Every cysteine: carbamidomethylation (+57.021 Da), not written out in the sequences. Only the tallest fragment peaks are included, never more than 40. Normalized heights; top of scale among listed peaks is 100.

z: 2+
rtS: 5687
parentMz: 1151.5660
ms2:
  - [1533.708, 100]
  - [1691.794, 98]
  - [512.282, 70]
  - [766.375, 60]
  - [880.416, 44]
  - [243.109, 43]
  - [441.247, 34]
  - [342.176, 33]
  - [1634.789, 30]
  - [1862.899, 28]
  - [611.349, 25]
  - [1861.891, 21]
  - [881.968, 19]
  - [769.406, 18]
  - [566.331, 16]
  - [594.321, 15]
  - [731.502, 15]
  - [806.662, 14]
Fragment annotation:
| m/z | ion |
|---|---|
| 1533.708 | y14+ |
| 1691.794 | y16+ |
| 512.282 | b6+ |
| 766.375 | y7+ |
| 880.416 | y8+ |
| 243.109 | b3+ |
| 441.247 | b5+ |
| 342.176 | b4+ |
| 1634.789 | y15+ |
| 1862.899 | y18+ isotope |
| 611.349 | b7+ |
| 1861.891 | y18+ |
| 769.406 | b9+ |
| 594.321 | b7-NH3+ |
Top hit: GGQVVAVGTPEEVAQNPNSYTGK
Certainty: fairly high, 90%
Close rivals: n/a
Mods: none | Error: -2.7 ppm | Explained intensity: 91% | Protein's organism: Aquifex aeolicus | Order taken from the database: G1-Q3, P10-Q15, P17-K23

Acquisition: The sample derives from Aquifex aeolicus. Conditions of this sample: strain: VF5; material: cells; medium: SME mineral medium with thiosulfate under H2/CO2; time: late exponential phase; extract: total protein extract (5% SDS), S-Trap digestion. The proteins had been digested by trypsin. Data were collected with HCD fragmentation on Q Exactive.